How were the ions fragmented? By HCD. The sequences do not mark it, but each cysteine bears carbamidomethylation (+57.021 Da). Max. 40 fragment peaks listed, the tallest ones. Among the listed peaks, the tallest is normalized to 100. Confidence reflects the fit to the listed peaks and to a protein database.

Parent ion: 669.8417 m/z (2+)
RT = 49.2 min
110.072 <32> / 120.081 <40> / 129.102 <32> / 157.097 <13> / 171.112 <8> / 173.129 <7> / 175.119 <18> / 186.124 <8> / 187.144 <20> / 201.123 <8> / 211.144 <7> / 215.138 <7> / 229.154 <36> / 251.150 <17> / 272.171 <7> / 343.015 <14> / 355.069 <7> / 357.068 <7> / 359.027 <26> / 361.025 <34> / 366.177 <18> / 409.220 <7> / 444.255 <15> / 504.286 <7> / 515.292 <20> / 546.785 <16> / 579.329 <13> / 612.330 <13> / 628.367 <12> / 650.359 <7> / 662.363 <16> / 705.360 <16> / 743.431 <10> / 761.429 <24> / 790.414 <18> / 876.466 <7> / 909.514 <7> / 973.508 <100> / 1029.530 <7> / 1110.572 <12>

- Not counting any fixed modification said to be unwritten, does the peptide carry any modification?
  No modifications to list.

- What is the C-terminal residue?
  R, that is, arginine.

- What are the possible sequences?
  DLHPDVFATAPR 0.99

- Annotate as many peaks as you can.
  110.07: imm(H), 120.08: imm(F), 175.12: y1+, 201.12: a2+, 251.15: internal LH, 272.17: y2+, 366.18: b3+, 444.26: y4+, 515.29: y5+, 546.79: y10-H2O++, 612.33: y11++, 662.36: y6+, 761.43: y7+, 876.47: y8+, 973.51: y9+, 1110.57: y10+

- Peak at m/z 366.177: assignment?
  The ion observed at m/z 366.177 is b3+. It represents the first 3 residues (DLH), charge 1+.

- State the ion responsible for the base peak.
  Peak m/z 973.508 -> y9+: the last 9 residues (PDVFATAPR), charge 1+.

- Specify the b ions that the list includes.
  b3.